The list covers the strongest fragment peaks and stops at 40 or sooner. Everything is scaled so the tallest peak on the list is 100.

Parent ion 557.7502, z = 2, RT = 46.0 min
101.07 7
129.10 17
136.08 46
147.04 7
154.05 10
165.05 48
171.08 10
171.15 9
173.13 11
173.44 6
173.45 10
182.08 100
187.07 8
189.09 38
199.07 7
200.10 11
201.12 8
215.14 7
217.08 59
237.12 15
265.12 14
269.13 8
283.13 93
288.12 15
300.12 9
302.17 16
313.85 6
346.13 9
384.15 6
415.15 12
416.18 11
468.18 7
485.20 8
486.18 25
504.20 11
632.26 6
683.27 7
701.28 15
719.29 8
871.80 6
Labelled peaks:
y1 182.08
y2 283.13
b2 217.08
b5 504.20
b6 632.26
b7 719.29
y2-H2O 265.12
b2-H2O 199.07
b3-H2O 300.12
b4-H2O 415.15
b5-H2O 486.18
b7-H2O 701.28
a2 189.09
SI-CO internal 173.13
DA internal 187.07
AQ internal 200.10
SI internal 201.12
IT internal 215.14
TDA internal 288.12
SIT internal 302.17
ETD internal 346.13
TDAQ internal 416.18
Q immonium 101.07
Y immonium 136.08
Sequence: SETDAQSITY
Estimated confidence: 99%
PTMs: none | Precursor mass error: +2.9 ppm | Intensity explained: 76% | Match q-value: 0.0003 | Protein: Protein ENTREP3 (ENTREP3, P81408) | Species: Homo sapiens | Residues the ladder does not order: S1-E2, T3-A5

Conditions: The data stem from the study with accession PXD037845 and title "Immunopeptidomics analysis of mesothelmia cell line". The sample derives from Homo sapiens. Digestion enzyme: none used. Data acquired on Orbitrap Fusion.